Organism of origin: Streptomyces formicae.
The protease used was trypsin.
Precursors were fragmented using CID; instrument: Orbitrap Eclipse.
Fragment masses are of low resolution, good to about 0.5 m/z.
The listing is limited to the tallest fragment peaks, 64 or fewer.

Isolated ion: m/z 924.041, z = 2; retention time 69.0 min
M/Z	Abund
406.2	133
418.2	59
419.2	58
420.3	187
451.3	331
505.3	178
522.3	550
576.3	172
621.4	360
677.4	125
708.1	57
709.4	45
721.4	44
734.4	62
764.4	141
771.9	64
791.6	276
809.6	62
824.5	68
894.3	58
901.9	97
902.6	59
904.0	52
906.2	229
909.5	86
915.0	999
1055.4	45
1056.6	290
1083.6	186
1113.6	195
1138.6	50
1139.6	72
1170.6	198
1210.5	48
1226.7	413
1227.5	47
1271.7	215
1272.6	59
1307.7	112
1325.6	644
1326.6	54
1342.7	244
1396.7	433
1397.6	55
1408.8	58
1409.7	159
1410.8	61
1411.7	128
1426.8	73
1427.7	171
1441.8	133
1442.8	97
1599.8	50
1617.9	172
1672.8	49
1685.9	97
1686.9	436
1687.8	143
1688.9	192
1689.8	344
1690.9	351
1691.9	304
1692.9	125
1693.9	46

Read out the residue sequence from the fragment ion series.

Precursor m/z = 924.041, charge = 2+, neutral mass = 1846.067 Da.

y ions read from the C-terminal end; the starting point is water plus a proton (19.018):
y1 451.3: +432.3 = K(+304.21)
y2 522.3: +71.0 = A
y3 621.4: +99.1 = V
y4 734.4: +113.0 = L/I
y5 791.6: +57.2 = G
y7 1083.6: +292.0 = tentatively E + Y, order unknown
y8 1170.6: +87.0 = S
y9 1271.7: +101.1 = T
y10 1342.7: +71.0 = A
y11 1441.8: +99.1 = V
Delta mass, final y ion to intact peptide (MH+): 405.3 = T with the terminal +304.21

b ladder, read from the N-terminal end, beginning with a proton (1.007):
b1 406.2: +405.2 = T with the terminal +304.21
b2 505.3: +99.1 = V
b3 576.3: +71.0 = A
b4 677.4: +101.1 = T
b5 764.4: +87.0 = S
b7 1056.6: +292.2 = tentatively E + Y, order unknown
b8 1113.6: +57.0 = G
b9 1226.7: +113.1 = L/I
b10 1325.6: +98.9 = V
b11 1396.7: +71.1 = A
Spacing between the final b ion and MH+ minus water: 432.4 = K(+304.21)

Partial sequence: (+304.21)-TVATS<gap 292.2>GLVAK(+304.21). L is written for L/I.

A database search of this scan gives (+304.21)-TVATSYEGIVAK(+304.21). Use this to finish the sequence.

YE weighs 292.106, for the gap of 292.2.
Calculated mass 1846.070 Da; observed 1846.067 Da.

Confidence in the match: 99%
Peak annotations: 406.2 -> b1+ | 451.3 -> y1+ | 505.3 -> b2+ | 522.3 -> y2+ | 576.3 -> b3+ | 621.4 -> y3+ | 677.4 -> b4+ | 721.4 -> y11++ | 734.4 -> y4+ | 764.4 -> b5+ | 791.6 -> y5+ | 902.6 -> y6-H2O+ | 909.5 -> b6-H2O+ | 915.0 -> p-H2O++ | 1056.6 -> b7+ | 1083.6 -> y7+ | 1113.6 -> b8+ | 1170.6 -> y8+ | 1226.7 -> b9+ | 1227.5 -> b9+ isotope | 1271.7 -> y9+ | 1272.6 -> y9+ isotope | 1307.7 -> b10-H2O+ | 1325.6 -> b10+ | 1326.6 -> b10+ isotope | 1342.7 -> y10+ | 1396.7 -> b11+ | 1397.6 -> b11+ isotope | 1441.8 -> y11+ | 1442.8 -> y11+ isotope